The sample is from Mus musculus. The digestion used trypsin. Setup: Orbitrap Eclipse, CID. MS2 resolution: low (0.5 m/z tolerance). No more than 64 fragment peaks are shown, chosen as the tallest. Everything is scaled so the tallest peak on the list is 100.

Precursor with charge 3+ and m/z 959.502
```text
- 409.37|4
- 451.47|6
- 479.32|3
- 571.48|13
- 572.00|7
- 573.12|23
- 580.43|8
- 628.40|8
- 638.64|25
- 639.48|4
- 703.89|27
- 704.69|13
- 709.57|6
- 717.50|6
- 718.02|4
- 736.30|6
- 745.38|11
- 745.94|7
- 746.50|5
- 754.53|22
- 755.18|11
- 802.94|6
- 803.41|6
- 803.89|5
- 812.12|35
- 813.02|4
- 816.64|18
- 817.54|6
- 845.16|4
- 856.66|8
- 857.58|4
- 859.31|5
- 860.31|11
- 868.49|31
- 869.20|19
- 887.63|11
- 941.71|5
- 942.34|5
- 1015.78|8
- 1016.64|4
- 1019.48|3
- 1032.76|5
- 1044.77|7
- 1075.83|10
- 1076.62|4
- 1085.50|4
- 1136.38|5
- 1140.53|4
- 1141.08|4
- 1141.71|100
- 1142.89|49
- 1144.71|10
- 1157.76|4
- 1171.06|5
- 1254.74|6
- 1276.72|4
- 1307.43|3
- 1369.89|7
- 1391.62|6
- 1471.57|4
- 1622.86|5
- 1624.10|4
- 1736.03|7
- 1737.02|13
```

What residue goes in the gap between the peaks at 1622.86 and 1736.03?
Between the peaks lies a gap of 113.17, matching leucine or isoleucine (L/I), for which the residue mass is 113.08.

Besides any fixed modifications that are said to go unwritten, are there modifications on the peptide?
Yes. To be listed: a TMTpro tag on the N-terminus and a TMTpro tag on K20.

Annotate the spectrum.
451.47 y1 | 479.32 y5++ | 571.48 y7++ | 573.12 b8++ | 580.43 y2 | 638.64 b9++ | 703.89 b10++ | 709.57 y3 | 717.50 b4 | 745.38 b11-H2O++ | 754.53 b11++ | 812.12 b12++ | 816.64 b5 | 817.54 b5 iso1 | 856.66 y4 | 857.58 y4 iso1 | 868.49 b13++ | 887.63 b6 | 1015.78 b7 | 1016.64 b7 iso1 | 1044.77 y6 | 1075.83 b17-H2O++ | 1141.71 y7 | 1142.89 y7 iso1 | 1144.71 b8 | 1254.74 y8 | 1369.89 y9 | 1622.86 b12 | 1736.03 b13

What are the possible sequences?
[+304.2071]-AVEIVAQEMMTDLPSTFEEK[+304.2071] - 99%